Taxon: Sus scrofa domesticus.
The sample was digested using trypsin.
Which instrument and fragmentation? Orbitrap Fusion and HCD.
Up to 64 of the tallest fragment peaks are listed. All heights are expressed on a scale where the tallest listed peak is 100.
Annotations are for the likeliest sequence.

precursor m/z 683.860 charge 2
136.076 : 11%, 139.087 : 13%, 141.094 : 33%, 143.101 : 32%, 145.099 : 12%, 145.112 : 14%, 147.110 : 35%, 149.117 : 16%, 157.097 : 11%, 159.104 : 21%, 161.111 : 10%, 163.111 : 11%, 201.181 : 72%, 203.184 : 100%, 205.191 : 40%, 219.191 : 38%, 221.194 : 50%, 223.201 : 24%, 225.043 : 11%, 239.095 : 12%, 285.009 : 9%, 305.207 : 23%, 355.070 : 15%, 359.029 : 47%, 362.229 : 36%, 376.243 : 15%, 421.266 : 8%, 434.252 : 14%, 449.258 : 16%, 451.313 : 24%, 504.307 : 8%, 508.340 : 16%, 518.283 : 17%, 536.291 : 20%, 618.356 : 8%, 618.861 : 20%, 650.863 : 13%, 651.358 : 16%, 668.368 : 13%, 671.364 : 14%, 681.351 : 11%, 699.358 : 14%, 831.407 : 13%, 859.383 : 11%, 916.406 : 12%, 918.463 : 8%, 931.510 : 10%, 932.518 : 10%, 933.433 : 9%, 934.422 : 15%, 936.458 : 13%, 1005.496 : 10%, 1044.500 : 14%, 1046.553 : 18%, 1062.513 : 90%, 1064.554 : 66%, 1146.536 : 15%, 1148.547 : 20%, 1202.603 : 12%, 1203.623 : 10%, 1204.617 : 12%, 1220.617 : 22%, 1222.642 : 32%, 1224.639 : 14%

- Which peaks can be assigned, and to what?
    451.313 y1 +K(itraq8)
  508.340 y2 +G
  668.368 y3 +C(cam)
  918.463 y5 +SY
  1005.496 y6 +S
  362.229 b1 +(itraq8)-G
  449.258 b2 +S
  536.291 b3 +S
  699.358 b4 +Y
  859.383 b5 +C(cam)
  916.406 b6 +G
  518.283 b3-H2O
  681.351 b4-H2O
  421.266 a2
  671.364 a4
  136.076 imm(Y)

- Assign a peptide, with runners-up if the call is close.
  (itraq8)-GSSYC(cam)GK(itraq8)
Reliability: confident, 99%

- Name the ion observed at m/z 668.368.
  Ion y3 is the peak at m/z 668.368: the last 3 residues (CGK), charge 1+.

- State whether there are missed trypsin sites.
  Missed cleavages: none.

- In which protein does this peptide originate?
  Dysferlin (A0A8D0WS70), residues 854 to 860 (not unique: other genes encoding it, 60).

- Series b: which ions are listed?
  b1, b2, b3, b4, b5 and b6.